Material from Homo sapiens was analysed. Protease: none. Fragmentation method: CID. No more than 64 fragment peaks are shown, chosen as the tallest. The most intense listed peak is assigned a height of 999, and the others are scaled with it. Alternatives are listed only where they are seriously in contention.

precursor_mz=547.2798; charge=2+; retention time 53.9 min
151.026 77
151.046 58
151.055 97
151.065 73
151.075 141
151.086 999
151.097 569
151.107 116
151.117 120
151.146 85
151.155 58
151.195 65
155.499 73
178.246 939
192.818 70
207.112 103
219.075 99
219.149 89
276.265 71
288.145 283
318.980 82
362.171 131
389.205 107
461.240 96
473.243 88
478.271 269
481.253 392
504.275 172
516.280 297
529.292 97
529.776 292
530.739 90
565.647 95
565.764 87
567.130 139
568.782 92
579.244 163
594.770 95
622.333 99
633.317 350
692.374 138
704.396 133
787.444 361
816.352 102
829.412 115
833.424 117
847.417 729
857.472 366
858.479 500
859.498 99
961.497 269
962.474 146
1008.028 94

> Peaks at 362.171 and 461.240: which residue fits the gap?
For a gap of 99.069, the match is valine (V), with residue mass 99.068.

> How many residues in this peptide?
Residues: 9.

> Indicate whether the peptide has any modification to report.
The answer is no.

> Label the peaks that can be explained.
y4 (504.28); y5 +E (633.32); y7 +DV (847.42); b3 +VFD (362.17); b4 +V (461.24); b7 +ESR (833.42); b8 +E (962.47); y7-H2O (829.41); a2 (219.15)

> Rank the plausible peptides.
VFDVESREL
Confidence: high, 99%

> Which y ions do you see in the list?
y4, y5 and y7.

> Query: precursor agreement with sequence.
We calculate m/z 547.2798, so the error is -0.1 ppm.